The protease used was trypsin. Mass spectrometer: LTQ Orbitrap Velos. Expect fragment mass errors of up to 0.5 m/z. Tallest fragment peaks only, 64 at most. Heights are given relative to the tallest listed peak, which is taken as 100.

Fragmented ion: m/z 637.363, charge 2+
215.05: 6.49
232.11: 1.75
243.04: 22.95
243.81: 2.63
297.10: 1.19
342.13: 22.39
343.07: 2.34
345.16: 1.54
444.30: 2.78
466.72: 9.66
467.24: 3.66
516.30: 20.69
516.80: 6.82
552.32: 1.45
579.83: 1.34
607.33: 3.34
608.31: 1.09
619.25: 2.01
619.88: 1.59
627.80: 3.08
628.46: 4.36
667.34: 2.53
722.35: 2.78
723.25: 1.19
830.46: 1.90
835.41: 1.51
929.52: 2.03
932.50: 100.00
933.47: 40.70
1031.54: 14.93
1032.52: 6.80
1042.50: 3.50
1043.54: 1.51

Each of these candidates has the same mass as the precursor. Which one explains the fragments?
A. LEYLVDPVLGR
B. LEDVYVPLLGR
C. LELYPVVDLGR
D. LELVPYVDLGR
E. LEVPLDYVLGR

Selected: E, LEVPLDYVLGR.

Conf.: almost certain
Fragment annotation:
232.11	y2
243.04	b2
342.13	b3
345.16	y3
444.30	y4
466.72	y8^2
516.30	y9^2
552.32	b5
607.33	y5
608.31	y5 13C
628.46	precursor-H2O^2
667.34	b6
722.35	y6
723.25	y6 13C
830.46	b7
929.52	b8
932.50	y8
933.47	y8 13C
1031.54	y9
1032.52	y9 13C
1042.50	b9
1043.54	b9 13C